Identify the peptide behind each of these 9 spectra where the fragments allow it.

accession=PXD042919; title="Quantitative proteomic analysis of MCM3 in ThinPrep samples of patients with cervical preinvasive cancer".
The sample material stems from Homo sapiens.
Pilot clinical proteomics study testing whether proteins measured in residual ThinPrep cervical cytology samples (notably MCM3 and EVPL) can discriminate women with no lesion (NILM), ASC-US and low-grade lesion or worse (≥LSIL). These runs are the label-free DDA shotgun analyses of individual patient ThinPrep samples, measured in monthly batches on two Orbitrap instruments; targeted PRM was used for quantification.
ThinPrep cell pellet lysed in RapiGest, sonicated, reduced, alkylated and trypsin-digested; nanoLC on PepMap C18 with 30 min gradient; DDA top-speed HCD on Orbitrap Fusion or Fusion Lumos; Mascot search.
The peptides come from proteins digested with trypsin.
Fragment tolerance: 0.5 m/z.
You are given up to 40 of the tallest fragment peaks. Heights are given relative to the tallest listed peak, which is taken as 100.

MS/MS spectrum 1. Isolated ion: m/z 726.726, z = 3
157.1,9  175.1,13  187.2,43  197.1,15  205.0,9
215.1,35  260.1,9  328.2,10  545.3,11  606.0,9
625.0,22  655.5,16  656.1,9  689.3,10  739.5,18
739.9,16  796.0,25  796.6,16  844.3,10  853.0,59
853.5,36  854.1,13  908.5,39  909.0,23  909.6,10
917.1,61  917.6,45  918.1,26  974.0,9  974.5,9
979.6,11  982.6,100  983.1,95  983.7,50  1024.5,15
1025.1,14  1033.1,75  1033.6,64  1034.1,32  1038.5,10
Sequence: ITMQNLNDRLASYLE[Methyl]KVR
Est. probability: 70%
Other possibilities: ITMQNLNDRLASYLEK[Methyl]VR - 15%; other - 15%
Protein: Keratin, type I cytoskeletal 13 (KRT13, P13646)
Protein's organism: Homo sapiens
Fragment annotation (top candidate): 175.1 = y(1)+; 545.3 = y(4)+; 908.5 = y(7)+; 979.6 = y(8)+; 625.0 = y(10)++; 739.5 = y(12)++; 796.0 = y(13)++; 853.0 = y(14)++; 917.1 = y(15)++; 982.6 = y(16)++; 655.5 = y(16)+++; 1033.1 = y(17)++; 689.3 = y(17)+++; 215.1 = b(2)+; 157.1 = y(1)-H2O+; 197.1 = b(2)-H2O+; 328.2 = b(3)-H2O+; 187.2 = a(2)+

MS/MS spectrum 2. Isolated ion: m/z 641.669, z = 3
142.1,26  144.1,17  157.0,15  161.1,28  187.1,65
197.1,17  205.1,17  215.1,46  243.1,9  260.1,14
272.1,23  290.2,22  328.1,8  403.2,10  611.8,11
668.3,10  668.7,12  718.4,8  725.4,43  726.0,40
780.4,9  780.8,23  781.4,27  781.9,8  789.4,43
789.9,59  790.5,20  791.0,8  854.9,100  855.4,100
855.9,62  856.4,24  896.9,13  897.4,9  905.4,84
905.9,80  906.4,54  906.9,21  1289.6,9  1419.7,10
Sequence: ITMQNLNDRLASYLEK[Methyl]
Est. probability: 70%
Other possibilities: ITMQNLNDRLASYLE[Methyl]K - 15%
Protein: Keratin, type I cytoskeletal 13 (KRT13, P13646)
Protein's organism: Homo sapiens
Fragment annotation (top candidate): 161.1 = y(1)+; 290.2 = y(2)+; 403.2 = y(3)+; 611.8 = y(10)++; 668.7 = y(11)++; 725.4 = y(12)++; 789.4 = y(13)++; 854.9 = y(14)++; 905.4 = y(15)++; 215.1 = b(2)+; 144.1 = y(1)-NH3+; 272.1 = y(2)-H2O+; 780.4 = y(13)-H2O++; 197.1 = b(2)-H2O+; 328.1 = b(3)-H2O+; 187.1 = a(2)+

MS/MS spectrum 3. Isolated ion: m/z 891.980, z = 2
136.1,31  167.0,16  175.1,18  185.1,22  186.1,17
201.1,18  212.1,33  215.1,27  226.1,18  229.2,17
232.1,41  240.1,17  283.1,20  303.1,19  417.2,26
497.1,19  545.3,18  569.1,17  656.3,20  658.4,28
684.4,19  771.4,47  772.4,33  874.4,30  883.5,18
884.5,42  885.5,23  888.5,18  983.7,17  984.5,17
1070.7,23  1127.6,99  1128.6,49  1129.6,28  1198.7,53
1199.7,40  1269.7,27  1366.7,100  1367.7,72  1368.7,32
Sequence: AC[Carbamidomethyl]ANPAAGSVILLE[Methyl]NLR
Est. probability: 85%
Other possibilities: other - 15%
Intensity explained: 65%
Protein: Phosphoglycerate kinase 1 (PGK1, P00558)
Protein's organism: Homo sapiens
Fragment annotation: 175.1 = y(1)+; 545.3 = y(4)+; 658.4 = y(5)+; 771.4 = y(6)+; 884.5 = y(7)+; 983.7 = y(8)+; 1070.7 = y(9)+; 1127.6 = y(10)+; 1198.7 = y(11)+; 1269.7 = y(12)+; 1366.7 = y(13)+; 232.1 = b(2)+; 303.1 = b(3)+; 417.2 = b(4)+; 656.3 = b(7)+; 497.1 = b(5)-NH3+; 984.5 = a(11)+; 885.5 = y(7)+ M+1; 1128.6 = y(10)+ M+1; 1199.7 = y(11)+ M+1; 1367.7 = y(13)+ M+1

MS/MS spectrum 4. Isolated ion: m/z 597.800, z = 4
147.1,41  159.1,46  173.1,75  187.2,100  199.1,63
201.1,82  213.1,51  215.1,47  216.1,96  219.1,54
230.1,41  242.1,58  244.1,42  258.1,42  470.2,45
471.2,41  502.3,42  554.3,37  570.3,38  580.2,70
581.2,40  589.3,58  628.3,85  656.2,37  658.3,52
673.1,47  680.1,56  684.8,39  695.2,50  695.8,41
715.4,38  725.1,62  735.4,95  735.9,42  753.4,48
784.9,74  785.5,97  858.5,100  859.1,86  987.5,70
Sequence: TNAENE[Methyl]FVTIKKDVDGAYMTK
Est. probability: 45%
Other possibilities: TNAE[Methyl]NEFVTIKKDVDGAYMTK - 40%; other - 15%
Protein: Keratin, type II cytoskeletal 1 (KRT1, P04264)
Protein's organism: Homo sapiens
Fragment annotation (top candidate): 147.1 = y(1)+; 628.3 = y(11)++; 684.8 = y(12)++; 735.4 = y(13)++; 784.9 = y(14)++; 858.5 = y(15)++; 216.1 = b(2)+; 673.1 = b(6)+; 695.2 = b(12)++; 753.4 = b(13)++

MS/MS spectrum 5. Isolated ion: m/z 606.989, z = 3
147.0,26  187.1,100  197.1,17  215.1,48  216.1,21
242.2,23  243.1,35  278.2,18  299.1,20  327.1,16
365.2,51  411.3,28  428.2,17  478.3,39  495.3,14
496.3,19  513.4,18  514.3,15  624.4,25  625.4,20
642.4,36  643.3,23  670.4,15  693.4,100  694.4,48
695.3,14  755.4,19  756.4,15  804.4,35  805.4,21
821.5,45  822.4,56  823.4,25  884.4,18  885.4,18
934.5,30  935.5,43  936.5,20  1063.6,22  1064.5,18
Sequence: TLQGLEIELQSQ[Deamidated]LSMK
Est. probability: 45%
Other possibilities: TLQGLEIELQ[Deamidated]SQLSMK - 20%; TIQGLEIELQ[Deamidated]SQLSMK - 20%; TLQ[Deamidated]GLEIELQSQLSMK - 10%
Fragment annotation (top candidate): 147.0 = y(1)+; 278.2 = y(2)+; 365.2 = y(3)+; 478.3 = y(4)+; 822.4 = y(7)+; 935.5 = y(8)+; 215.1 = b(2)+; 513.4 = b(5)+; 642.4 = b(6)+; 755.4 = b(7)+; 884.4 = b(8)+; 804.4 = y(7)-H2O+; 197.1 = b(2)-H2O+; 495.3 = b(5)-H2O+; 496.3 = b(5)-NH3+; 624.4 = b(6)-H2O+; 187.1 = a(2)+; 823.4 = y(7)+ M+1; 936.5 = y(8)+ M+1

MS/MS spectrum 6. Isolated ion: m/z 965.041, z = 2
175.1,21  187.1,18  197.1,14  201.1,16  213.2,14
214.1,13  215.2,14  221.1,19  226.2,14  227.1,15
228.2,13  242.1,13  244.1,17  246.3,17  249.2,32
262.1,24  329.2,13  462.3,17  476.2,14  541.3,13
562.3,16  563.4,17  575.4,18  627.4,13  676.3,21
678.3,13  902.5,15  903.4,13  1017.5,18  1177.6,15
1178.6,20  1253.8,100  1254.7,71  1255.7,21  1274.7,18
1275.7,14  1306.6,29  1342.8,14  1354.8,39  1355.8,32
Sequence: TFVNITPAE[Methyl]VGVLVGKDR
Est. probability: 20%
Other possibilities: TFVNITPAEVGVLVGKD[Methyl]R - 10%; other - 70%
Fragment annotation (top candidate): 175.1 = y(1)+; 1253.8 = y(12)+; 627.4 = y(12)++; 1354.8 = y(13)+; 249.2 = b(2)+; 462.3 = b(4)+; 575.4 = b(5)+; 676.3 = b(6)+; 221.1 = a(2)+; 1254.7 = y(12)+ M+1

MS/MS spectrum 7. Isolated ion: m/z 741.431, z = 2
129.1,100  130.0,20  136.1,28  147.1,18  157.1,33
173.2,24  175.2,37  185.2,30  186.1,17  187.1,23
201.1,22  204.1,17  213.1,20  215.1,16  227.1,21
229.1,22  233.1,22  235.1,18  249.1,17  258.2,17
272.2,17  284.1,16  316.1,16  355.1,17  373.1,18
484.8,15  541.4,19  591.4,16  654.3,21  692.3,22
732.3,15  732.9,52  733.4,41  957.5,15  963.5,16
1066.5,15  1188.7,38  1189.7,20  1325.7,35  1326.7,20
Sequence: not identified

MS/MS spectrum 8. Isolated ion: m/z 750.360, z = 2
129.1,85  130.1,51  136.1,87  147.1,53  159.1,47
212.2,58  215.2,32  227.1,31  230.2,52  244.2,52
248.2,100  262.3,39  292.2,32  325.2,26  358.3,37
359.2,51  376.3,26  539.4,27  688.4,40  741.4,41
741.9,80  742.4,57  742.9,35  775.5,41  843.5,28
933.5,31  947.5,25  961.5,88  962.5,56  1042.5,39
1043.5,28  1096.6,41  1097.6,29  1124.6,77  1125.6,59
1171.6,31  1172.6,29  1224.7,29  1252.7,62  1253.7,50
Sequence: SRTE[Methyl]AESWYQTK
Est. probability: 45%
Other possibilities: SRTEAE[Methyl]SWYQTK - 45%
Protein: Keratin, type II cytoskeletal 5 (KRT5, P13647)
Protein's organism: Homo sapiens
Fragment annotation (top candidate): 147.1 = y(1)+; 248.2 = y(2)+; 376.3 = y(3)+; 539.4 = y(4)+; 244.2 = b(2)+; 688.4 = b(6)+; 775.5 = b(7)+; 961.5 = b(8)+; 1124.6 = b(9)+; 1252.7 = b(10)+; 129.1 = y(1)-H2O+; 1224.7 = a(10)+; 741.4 = precursor-H2O++; 136.1 = imm Y; 159.1 = imm W; 962.5 = b(8)+ M+1; 1125.6 = b(9)+ M+1; 1253.7 = b(10)+ M+1

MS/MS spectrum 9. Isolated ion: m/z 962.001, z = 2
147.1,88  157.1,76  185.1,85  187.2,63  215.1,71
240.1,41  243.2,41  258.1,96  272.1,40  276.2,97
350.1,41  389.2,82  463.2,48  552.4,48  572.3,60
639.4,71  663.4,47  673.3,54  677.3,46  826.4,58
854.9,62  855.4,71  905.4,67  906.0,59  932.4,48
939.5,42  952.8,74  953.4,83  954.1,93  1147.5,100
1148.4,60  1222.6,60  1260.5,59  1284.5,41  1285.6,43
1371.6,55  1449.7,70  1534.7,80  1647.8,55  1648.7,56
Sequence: unidentified